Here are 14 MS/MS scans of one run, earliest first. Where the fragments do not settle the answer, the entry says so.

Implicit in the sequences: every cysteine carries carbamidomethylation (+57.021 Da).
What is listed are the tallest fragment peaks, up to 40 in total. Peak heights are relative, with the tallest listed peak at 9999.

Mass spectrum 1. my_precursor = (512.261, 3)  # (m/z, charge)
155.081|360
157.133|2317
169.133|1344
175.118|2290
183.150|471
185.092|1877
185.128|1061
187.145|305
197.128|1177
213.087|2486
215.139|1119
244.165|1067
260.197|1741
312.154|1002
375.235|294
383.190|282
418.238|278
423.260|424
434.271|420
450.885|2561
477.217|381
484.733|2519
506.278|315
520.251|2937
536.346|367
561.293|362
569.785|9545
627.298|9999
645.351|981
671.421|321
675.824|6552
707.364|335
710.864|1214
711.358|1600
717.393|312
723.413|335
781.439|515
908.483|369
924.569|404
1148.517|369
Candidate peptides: no reliable match

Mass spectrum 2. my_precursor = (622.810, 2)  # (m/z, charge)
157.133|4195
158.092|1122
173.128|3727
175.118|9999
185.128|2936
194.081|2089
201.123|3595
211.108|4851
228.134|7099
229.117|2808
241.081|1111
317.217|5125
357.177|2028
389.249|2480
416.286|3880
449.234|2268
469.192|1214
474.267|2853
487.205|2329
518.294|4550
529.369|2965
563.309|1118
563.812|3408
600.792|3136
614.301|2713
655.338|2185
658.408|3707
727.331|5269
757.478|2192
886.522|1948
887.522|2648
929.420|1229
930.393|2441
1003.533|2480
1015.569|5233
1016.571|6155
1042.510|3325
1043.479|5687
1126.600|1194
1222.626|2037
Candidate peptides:
* ALIEYDETLR and a sodium ion in place of a proton (+21.982 Da), position not fixed by the fragments 90%
Species: Pseudomonas aeruginosa
Peaks accounted for: 175.118: y1 +R, 389.249: y3 +TL, 518.294: y4 +E, 185.128: b2 +AL, 449.234: b4 +IE[Cation:Na], 727.331: b6 +YD, 158.092: y1-17, 930.393: y7-17, 1043.479: y8-17, 157.133: a2, 614.301: prec-17^2

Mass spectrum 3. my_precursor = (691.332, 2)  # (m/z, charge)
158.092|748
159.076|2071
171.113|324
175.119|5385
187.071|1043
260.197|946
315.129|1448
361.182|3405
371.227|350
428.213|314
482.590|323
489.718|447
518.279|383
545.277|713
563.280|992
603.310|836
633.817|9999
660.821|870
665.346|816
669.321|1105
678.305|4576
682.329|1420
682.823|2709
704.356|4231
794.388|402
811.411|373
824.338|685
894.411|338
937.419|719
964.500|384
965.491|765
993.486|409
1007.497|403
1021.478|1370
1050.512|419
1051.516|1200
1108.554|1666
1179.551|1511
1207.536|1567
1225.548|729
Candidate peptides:
* DAQLLDTLEGER + a sodium ion in place of a proton (+21.982 Da) (site open) 90%
Species: Pseudomonas aeruginosa
Peaks accounted for: 175.119: y1 +R, 361.182: y3 +GE, 603.310: y5 +LE, 704.356: y6 +T, 633.817: y11^2, 187.071: b2 +DA, 315.129: b3 +Q, 428.213: b4 +L, 678.305: b6 +LD[Cation:Na], 1021.478: b9 +TLE, 1207.536: b11 +GE, 158.092: y1-17, 824.338: y7-17, 937.419: y8-17, 1050.512: y9-17, 159.076: a2, 993.486: a9, 1179.551: a11, 682.329: prec-18^2, 682.823: prec-17^2

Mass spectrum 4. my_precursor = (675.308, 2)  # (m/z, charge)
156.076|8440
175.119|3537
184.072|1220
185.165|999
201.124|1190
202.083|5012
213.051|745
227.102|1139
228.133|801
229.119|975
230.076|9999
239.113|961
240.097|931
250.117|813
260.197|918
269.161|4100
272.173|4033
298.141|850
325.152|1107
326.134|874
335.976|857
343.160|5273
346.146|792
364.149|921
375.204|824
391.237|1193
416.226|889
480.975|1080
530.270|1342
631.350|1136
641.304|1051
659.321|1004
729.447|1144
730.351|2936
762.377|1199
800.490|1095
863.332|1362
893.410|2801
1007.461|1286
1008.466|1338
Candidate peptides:
* NDLNYAENFLH 99%
Mods: none
Elemental formula: C60H84N16O20
Share of listed intensity explained: 68%
Species: Pseudomonas aeruginosa
Specificity: one end was not made by the enzyme
Order not fixed by the main ion series: N1-D2
Peaks accounted for: 156.076: y1 +H, 269.161: y2 +L, 416.226: y3 +F, 530.270: y4 +N, 659.321: y5 +E, 730.351: y6 +A, 893.410: y7 +Y, 1007.461: y8 +N, 230.076: b2 +ND, 343.160: b3 +L, 641.304: y5-18, 213.051: b2-17, 325.152: b3-18, 326.134: b3-17, 202.083: a2, 201.124: internal-DL-28, 228.133: internal-LN, 229.119: internal-DL, 364.149: internal-YAE, 375.204: internal-NFL, 1008.466: y8 M+1

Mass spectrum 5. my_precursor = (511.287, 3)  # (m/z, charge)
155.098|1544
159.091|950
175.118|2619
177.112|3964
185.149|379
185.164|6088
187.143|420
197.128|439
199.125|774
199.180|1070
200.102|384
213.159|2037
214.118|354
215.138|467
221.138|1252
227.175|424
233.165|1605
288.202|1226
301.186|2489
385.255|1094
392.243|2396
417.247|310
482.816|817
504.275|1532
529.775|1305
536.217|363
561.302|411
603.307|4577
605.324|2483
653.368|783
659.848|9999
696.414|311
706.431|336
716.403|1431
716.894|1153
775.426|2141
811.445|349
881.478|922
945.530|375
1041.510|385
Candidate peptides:
* VILFCDIERPLR isolated at M+1 99%
Mods: only the fixed ones
Elemental formula: C69H115N19O18S
Share of listed intensity explained: 57%
Species: Pseudomonas aeruginosa
Order not fixed by the main ion series: V1-I2, C5-D6, I7-R9
Peaks accounted for: 175.118: y1 +R, 288.202: y2 +L, 385.255: y3 +P, 392.243: y6^2 +IER, 529.775: y8^2 +CD, 603.307: y9^2 +F, 659.848: y10^2 +L, 213.159: b2 +VI, 653.368: y5-17, 881.478: y7-17, 1041.510: y8-17, 185.164: a2, 199.180: internal-IL-28, 227.175: internal-IL, 536.217: internal-LFCD

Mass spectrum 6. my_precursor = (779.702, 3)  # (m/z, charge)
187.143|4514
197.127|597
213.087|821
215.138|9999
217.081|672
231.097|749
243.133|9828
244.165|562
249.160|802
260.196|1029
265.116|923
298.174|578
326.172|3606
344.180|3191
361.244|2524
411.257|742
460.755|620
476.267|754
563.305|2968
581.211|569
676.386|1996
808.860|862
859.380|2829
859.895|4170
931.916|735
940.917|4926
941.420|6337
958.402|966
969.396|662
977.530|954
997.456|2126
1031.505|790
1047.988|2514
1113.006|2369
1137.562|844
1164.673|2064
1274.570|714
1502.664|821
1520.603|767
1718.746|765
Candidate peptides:
* IETLYTNDIDCGPFISDTLK with a sodium ion in place of a proton (+21.982 Da); the site is not settled 90%
Species: Pseudomonas aeruginosa
Peaks accounted for: 260.196: y2 +LK, 361.244: y3 +T, 476.267: y4 +D, 563.305: y5 +S, 676.386: y6 +I, 460.755: y8^2 +PF, 977.530: y9 +G, 1137.562: y10 +C, 1274.570: y11 +D[Cation:Na], 1502.664: y13 +DI, 808.860: y14^2 +N, 859.380: y15^2 +T, 940.917: y16^2 +Y, 997.456: y17^2 +L, 1047.988: y18^2 +T, 243.133: b2 +IE, 344.180: b3 +T, 931.916: y16-18^2, 326.172: b3-18, 215.138: a2, 213.087: internal-ET-18, 217.081: internal-DT, 231.097: internal-ET, 265.116: internal-YT, 941.420: y16^2 M+1

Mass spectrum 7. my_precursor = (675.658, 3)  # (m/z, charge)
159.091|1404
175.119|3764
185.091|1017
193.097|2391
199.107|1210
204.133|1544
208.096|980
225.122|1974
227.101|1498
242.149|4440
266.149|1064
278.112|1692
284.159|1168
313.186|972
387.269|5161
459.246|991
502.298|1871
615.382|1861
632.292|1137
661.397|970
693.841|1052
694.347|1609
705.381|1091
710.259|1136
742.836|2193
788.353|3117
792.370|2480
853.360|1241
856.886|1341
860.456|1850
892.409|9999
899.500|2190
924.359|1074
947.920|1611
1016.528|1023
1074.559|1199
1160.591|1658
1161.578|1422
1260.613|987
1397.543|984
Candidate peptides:
* LQAEVSDADVDNMLDVLR with a sodium ion in place of a proton (+21.982 Da); the site is not settled 90%
Species: Pseudomonas aeruginosa
Peaks accounted for: 175.119: y1 +R, 387.269: y3 +VL, 502.298: y4 +D, 615.382: y5 +L, 860.456: y7 +NM, 1074.559: y9 +VD, 1260.613: y11 +AD, 742.836: y13^2 +SD[Cation:Na], 792.370: y14^2 +V, 856.886: y15^2 +E, 892.409: y16^2 +A, 242.149: b2 +LQ, 313.186: b3 +A, 947.920: y17-17^2, 225.122: b2-17

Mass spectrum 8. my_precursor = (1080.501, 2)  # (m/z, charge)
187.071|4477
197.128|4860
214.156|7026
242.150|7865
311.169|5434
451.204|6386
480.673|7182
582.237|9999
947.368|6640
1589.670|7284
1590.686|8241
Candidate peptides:
* QLSLQEGEVLDSMFMSCGK isolated at M+1 90%
Mods: only the fixed ones
Elemental formula: C90H147N23O32S3
Share of listed intensity explained: 84%
Species: Pseudomonas aeruginosa
Order not fixed by the main ion series: Q1-L2, S3-Q5, E6-D11, S12-F14, S16-K19
Peaks accounted for: 451.204: y4, 582.237: y5 +M, 947.368: y8 +SMF, 1589.670: y14, 242.150: b2 +QL, 311.169: b3-18, 214.156: a2, 187.071: internal-EG, 1590.686: y14 M+1

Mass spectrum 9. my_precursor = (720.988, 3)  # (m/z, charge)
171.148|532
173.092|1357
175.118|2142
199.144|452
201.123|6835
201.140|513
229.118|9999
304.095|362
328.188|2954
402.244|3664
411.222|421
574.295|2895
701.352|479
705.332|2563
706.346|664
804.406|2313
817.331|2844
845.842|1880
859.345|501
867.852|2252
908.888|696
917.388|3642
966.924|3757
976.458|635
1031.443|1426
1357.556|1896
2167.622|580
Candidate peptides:
* VEVVTPEDYMGDVMGDLNR with a sodium ion in place of a proton (+21.982 Da); the site is not settled 90%
Peaks accounted for: 175.118: y1 +R, 402.244: y3 +LN, 574.295: y5 +GD, 705.332: y6 +M, 804.406: y7 +V, 976.458: y9 +GD, 817.331: y14^2, 867.852: y15^2 +T, 917.388: y16^2 +V, 966.924: y17^2 +V, 1031.443: y18^2 +E, 229.118: b2 +VE, 328.188: b3 +V, 1357.556: b12, 859.345: y15-17^2, 201.123: a2, 171.148: internal-VV-28, 199.144: internal-VV, 304.095: internal-MGD

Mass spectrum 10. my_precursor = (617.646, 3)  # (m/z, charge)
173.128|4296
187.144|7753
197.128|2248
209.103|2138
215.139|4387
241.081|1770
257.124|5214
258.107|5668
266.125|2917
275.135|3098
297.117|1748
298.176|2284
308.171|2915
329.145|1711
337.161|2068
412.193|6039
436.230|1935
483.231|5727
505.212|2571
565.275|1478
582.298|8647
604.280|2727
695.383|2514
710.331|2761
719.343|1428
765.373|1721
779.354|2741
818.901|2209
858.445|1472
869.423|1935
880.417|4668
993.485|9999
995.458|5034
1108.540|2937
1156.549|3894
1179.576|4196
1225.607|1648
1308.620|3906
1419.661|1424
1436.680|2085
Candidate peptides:
* ITTVQEAIDYIVAHQQ plus a sodium ion in place of a proton (+21.982 Da), site not determined 90%
Species: Pseudomonas aeruginosa
Peaks accounted for: 275.135: y2 +QQ, 412.193: y3 +H, 483.231: y4 +A, 582.298: y5 +V, 695.383: y6 +I, 858.445: y7 +Y, 995.458: y8 +D[Cation:Na], 1108.540: y9 +I, 1179.576: y10 +A, 1308.620: y11 +E, 1436.680: y12 +Q, 818.901: y14^2 +TV, 869.423: y15^2 +T, 215.139: b2 +IT, 993.485: b9, 1156.549: b10 +Y, 257.124: y2-18, 258.107: y2-17, 565.275: y5-17, 1419.661: y12-17, 710.331: y12-17^2, 197.128: b2-18, 298.176: b3-18, 187.144: a2, 209.103: internal-AH, 266.125: internal-HQ, 308.171: internal-VAH, 329.145: internal-QEA, 337.161: internal-AHQ, 436.230: internal-VAHQ

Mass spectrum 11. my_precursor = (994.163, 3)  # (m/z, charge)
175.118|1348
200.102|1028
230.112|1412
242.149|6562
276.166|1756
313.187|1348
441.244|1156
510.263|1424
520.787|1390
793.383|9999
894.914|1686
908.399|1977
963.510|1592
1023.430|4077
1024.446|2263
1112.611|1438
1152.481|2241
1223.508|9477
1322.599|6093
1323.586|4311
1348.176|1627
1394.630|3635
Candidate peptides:
* IQLAQSLASGAAFVTQAVAEDDGPEAYTR isolated at M+1 90%
Mods: none
Elemental formula: C129H203N35O46
Share of listed intensity explained: 74%
Species: Pseudomonas aeruginosa
Order not fixed by the main ion series: I1-Q2, L3-A17, G23-E25, A26-Y27
Peaks accounted for: 175.118: y1 +R, 276.166: y2 +T, 510.263: y4 +AY, 793.383: y7 +GPE, 908.399: y8 +D, 1023.430: y9 +D, 1152.481: y10 +E, 1223.508: y11 +A, 1322.599: y12 +V, 242.149: b2 +IQ, 200.102: internal-AQ, 230.112: internal-TQ, 313.187: internal-QLA, 441.244: internal-QLAQ

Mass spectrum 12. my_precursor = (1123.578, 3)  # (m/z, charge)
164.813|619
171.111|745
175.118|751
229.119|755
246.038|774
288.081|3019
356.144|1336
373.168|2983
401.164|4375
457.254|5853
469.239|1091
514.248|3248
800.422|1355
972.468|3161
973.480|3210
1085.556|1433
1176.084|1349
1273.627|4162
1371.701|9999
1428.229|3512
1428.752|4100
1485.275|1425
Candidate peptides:
* GDDLILPVPVGTTVIDANTQEIIGDLTEPGQR with a sodium ion in place of a proton (+21.982 Da) (unlocalised) 40%
Peaks accounted for: 175.118: y1 +R, 457.254: y4 +PGQ, 800.422: y7 +LTE, 972.468: y9 +GD, 1085.556: y10 +I, 1273.627: y24^2, 1371.701: y26^2 +PV, 1428.229: y27^2 +L, 288.081: b3 +GDD, 401.164: b4 +L, 514.248: b5 +I, 373.168: a4, 171.111: internal-IG, 229.119: internal-DL, 973.480: y9 M+1

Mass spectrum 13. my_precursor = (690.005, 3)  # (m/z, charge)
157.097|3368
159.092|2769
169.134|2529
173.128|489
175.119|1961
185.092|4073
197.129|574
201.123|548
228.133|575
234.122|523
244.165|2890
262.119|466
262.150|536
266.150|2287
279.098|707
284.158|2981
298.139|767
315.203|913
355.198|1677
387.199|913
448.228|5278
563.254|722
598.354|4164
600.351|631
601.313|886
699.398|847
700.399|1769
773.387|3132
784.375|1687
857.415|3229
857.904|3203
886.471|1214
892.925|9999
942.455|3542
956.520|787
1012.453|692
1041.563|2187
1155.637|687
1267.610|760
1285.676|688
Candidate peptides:
* SPVAFLEALSEEPLDWSR with a sodium ion in place of a proton (+21.982 Da); the site is not settled 40%
Peaks accounted for: 175.119: y1 +R, 262.150: y2 +S, 448.228: y3 +W, 563.254: y4 +D, 773.387: y6 +PL, 387.199: y6^2, 857.415: y14^2, 892.925: y15^2 +A, 942.455: y16^2 +V, 185.092: b2 +SP, 284.158: b3 +V, 355.198: b4 +A, 266.150: b3-18, 157.097: a2, 169.134: internal-PV-28, 173.128: internal-LS-28, 197.129: internal-PV, 201.123: internal-LS, 159.092: Imm-W

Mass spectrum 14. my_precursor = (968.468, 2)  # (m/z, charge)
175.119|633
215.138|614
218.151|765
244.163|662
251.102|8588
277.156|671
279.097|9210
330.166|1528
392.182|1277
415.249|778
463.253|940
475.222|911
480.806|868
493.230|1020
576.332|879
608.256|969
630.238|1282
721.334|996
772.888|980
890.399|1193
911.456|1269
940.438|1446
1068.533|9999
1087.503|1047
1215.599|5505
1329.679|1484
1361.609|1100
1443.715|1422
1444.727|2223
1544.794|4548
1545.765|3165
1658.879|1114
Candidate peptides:
* DYLTDLFPIMELGTSAK, carrying a sodium ion in place of a proton (+21.982 Da) at an undetermined site 90%
Species: Pseudomonas aeruginosa
Peaks accounted for: 218.151: y2 +AK, 463.253: y5 +GTS, 576.332: y6 +L, 1068.533: y10, 1215.599: y11 +F, 1443.715: y13 +DL, 1544.794: y14 +T, 772.888: y14^2, 279.097: b2 +DY, 392.182: b3 +L, 493.230: b4 +T, 608.256: b5 +D, 721.334: b6 +L, 475.222: b4-18, 251.102: a2, 215.138: internal-LT, 277.156: internal-YL, 330.166: internal-LTD, 1444.727: y13 M+1

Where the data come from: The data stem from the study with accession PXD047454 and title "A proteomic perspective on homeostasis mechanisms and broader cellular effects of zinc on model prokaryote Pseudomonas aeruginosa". The sample was sourced from Pseudomonas aeruginosa PAO1. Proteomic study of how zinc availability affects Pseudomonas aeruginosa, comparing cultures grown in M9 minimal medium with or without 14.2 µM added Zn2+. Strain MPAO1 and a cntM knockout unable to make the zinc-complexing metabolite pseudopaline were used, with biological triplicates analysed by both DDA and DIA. Cell pellets lysed in HEPES/SDS, benzonase, DTT/iodoacetamide, magnetic bead (SP3-like) clean-up, trypsin digestion; C18 nanoLC 240-min gradient on Q Exactive, DDA top10 and DIA 24 m/z windows. Recorded for this sample: material: cells; medium: M9 minimal medium; time: 16 h (mid-log phase). The sample was digested using trypsin. MS/MS acquired on Q Exactive.